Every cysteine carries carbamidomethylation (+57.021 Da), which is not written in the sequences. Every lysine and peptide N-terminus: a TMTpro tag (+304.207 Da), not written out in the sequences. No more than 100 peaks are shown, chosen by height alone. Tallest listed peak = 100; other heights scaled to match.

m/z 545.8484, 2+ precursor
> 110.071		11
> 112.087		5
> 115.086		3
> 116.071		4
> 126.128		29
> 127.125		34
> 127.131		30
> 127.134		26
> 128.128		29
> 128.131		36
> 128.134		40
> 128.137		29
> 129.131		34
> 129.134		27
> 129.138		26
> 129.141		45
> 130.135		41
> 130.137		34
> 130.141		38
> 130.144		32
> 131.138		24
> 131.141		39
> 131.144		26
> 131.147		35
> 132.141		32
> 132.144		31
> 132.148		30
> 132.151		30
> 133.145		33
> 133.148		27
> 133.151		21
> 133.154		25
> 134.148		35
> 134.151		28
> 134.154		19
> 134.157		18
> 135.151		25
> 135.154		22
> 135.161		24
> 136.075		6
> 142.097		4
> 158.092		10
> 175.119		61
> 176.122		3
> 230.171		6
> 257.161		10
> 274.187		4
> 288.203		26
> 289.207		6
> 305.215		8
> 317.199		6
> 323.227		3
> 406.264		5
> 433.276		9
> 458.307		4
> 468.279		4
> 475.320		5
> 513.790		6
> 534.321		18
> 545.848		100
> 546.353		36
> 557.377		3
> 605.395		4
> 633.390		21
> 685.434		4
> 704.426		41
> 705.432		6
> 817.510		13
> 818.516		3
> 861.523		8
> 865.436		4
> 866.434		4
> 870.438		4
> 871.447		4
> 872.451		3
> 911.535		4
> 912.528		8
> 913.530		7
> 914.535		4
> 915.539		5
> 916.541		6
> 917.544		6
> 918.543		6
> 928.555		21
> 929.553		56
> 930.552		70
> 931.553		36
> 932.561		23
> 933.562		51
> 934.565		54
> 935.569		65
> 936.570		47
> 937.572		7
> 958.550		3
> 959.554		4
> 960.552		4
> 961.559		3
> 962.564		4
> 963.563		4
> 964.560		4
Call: TQVAIVR
Est. probability: 0.99
Other contenders: nothing close
Molecular formula: C42[13C]7H88N12[15N]2O13
Mass error: -0.8 ppm
Bond coverage: 6 of 6
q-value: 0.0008
Taxon: Homo sapiens
Neutral mass: 1089.682 Da
Peak identities:
y1 175.119
y2 274.187
y4 458.307
y5 557.377
y6 685.434
b1 406.264
b2 534.321
b3 633.390
b4 704.426
b5 817.510
y1-17 158.092
y2-17 257.161
a3 605.395
precursor(2+) 545.848
imm. R-17 112.087
intact tag 305.215
tag reporter 126.128
tag reporter 127.125
tag reporter 127.131
tag reporter 127.134
tag reporter 128.128
tag reporter 128.131
tag reporter 128.134
tag reporter 128.137
tag reporter 129.131
tag reporter 129.134
tag reporter 129.138
tag reporter 129.141
tag reporter 130.135
tag reporter 130.137
tag reporter 130.141
tag reporter 130.144
tag reporter 131.138
tag reporter 131.141
tag reporter 131.144
tag reporter 131.147
tag reporter 132.141
tag reporter 132.144
tag reporter 132.148
tag reporter 132.151
tag reporter 133.145
tag reporter 133.148
tag reporter 133.151
tag reporter 133.154
tag reporter 134.148
tag reporter 134.151
tag reporter 134.154
tag reporter 134.157
tag reporter 135.151
tag reporter 135.154
tag reporter 135.161
y1 M+1 176.122
precursor(2+) M+1 546.353
b4 M+1 705.432
b5 M+1 818.516

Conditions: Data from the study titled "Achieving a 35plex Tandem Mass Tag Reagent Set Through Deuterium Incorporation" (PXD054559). Sample: Homo sapiens. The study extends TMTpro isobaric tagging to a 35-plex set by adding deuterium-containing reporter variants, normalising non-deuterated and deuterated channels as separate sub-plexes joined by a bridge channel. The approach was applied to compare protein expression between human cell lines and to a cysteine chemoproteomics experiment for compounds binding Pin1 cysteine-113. Sample details: material: cells. The peptides result from digestion with trypsin. Peptide fragmentation: HCD.